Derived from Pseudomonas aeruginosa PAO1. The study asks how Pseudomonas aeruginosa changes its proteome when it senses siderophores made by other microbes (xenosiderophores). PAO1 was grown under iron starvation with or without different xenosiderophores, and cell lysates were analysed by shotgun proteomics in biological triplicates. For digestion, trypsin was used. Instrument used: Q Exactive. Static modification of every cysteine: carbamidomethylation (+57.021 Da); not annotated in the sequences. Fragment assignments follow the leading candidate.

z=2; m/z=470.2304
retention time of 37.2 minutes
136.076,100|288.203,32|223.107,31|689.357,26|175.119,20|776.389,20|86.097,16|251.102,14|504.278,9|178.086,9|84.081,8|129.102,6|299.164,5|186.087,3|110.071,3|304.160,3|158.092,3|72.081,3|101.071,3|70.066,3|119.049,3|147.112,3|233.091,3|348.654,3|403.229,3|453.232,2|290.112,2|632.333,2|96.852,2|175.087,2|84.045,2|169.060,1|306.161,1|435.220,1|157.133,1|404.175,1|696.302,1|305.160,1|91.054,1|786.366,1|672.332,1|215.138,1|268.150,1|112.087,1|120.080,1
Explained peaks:
y1	175.119
y2	288.203
y3	403.229
y4	504.278
y5	632.333
y6	689.357
y7	776.389
b2	251.102
y1-17	158.092
y6-17	672.332
b2-18	233.091
b3-18	290.112
a2	223.107
int GQ	186.087
imm Q-17	84.045
imm L/I	86.097
imm Q	101.071
imm R-17	112.087
imm Y	136.076
What it could be:
1. YSGQTDLR | almost certain
Elemental formula: C39H62N12O15; Monoisotopic mass: 938.4458 Da; Intensity explained: 81%; Bond coverage: 7 of 7; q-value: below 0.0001; Protein: Probable non-ribosomal peptide synthetase (PA2402, Q9I179); Protein positions: 311-318